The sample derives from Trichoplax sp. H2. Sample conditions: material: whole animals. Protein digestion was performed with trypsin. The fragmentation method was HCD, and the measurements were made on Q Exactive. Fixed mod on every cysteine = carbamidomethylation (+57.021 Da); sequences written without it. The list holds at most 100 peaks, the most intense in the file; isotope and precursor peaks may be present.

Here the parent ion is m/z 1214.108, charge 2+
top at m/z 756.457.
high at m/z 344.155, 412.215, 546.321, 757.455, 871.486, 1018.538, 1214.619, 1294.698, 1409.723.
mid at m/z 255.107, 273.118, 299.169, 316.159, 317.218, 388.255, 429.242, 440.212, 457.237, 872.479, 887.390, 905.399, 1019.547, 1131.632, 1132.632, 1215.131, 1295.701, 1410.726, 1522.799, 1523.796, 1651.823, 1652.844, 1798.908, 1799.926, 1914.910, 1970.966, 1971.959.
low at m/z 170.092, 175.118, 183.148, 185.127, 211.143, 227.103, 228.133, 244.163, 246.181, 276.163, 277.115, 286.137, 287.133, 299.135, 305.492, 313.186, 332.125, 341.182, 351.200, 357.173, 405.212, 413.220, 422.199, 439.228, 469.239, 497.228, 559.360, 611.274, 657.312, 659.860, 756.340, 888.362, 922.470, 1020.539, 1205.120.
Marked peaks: 246.181 y2, 317.218 y3, 388.255 y4, 546.321 y6, 756.457 y8, 871.486 y9, 1018.538 y10, 1131.632 y11, 1294.698 y12, 1409.723 y13, 1522.799 y14, 1651.823 y15, 1798.908 y16, 1970.966 y18, 273.118 b3, 344.155 b4, 457.237 b5, 905.399 b9, 255.107 b3-H2O, 439.228 b5-H2O, 440.212 b5-NH3, 497.228 b6-NH3, 611.274 b7-H2O, 887.390 b9-H2O, 888.362 b9-NH3, 316.159 a4, 429.242 a5, 183.148 internal PI-CO, 185.127 internal AL, 211.143 internal PI, 277.115 internal FE, 286.137 internal LGD, 287.133 internal TNA, 299.169 internal NAL, 357.173 internal ALGD, 757.455 y8 iso1, 1019.547 y10 iso1, 1132.632 y11 iso1, 1295.701 y12 iso1, 1410.726 y13 iso1, 1523.796 y14 iso1, 1799.926 y16 iso1, 1971.959 y18 iso1
Best candidate: GTNALGDFEIDYIFDPIGTAAVK - 99%
PTMs: none
Formula: C111H167N25O36
Calculated monoisotopic mass: 2426.2006 Da
Backbone bonds with an ion: 16 of 22
Protein: Lipoxygenase domain-containing protein (TRIADDRAFT_50085, B3RT70)
Order not shown by the fragments: G1-N3, G6-D7, P16-I17, G18-T19, V22-K23